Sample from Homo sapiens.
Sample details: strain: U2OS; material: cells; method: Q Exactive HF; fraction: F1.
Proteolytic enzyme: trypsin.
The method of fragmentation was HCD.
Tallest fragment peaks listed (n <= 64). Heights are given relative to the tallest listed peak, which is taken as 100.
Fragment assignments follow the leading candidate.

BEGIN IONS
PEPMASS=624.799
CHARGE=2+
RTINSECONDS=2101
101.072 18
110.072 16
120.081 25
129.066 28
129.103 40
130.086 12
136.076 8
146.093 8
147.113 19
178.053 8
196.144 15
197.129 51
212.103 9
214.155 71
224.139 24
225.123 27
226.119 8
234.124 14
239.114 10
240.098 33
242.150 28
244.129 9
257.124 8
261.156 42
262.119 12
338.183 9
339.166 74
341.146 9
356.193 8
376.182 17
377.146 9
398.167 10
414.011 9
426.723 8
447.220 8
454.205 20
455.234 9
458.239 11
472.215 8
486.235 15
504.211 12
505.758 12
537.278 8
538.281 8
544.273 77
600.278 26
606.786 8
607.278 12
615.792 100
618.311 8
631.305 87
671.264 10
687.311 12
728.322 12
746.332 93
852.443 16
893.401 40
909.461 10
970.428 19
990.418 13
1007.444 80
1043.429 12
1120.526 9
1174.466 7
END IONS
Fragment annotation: 101.072: a1; 120.081: imm F; 129.103: y1-H2O; 130.086: y1-NH3; 147.113: y1; 214.155: a2; 224.139: b2-H2O; 225.123: b2-NH3; 234.124: int NF-CO; 242.150: b2; 244.129: y2-NH3; 261.156: y2; 262.119: int NF; 338.183: b3-H2O; 339.166: b3-NH3; 356.193: b3; 376.182: y3; 377.146: int NFD; 398.167: int PADN; 447.220: y4; 486.235: b4-NH3; 544.273: y5; 600.278: b5-H2O; 615.792: prec-H2O++; 631.305: y6; 687.311: b6-H2O; 728.322: y7-H2O; 746.332: y7; 893.401: y8; 970.428: b9-H2O; 990.418: y9-NH3; 1007.444: y9; 1120.526: y10
ID: QLNFDSPADNK
Confidence in the match: very strong
PTMs: none | Elemental formula: C53H81N15O20 | Calculated monoisotopic mass: 1247.5782 Da | Explained intensity: 73% | Backbone bonds with an ion: 10 of 10 | Taxon: Homo sapiens | Precursor neutral mass: 1247.583 Da | Residues whose order the peaks leave open: none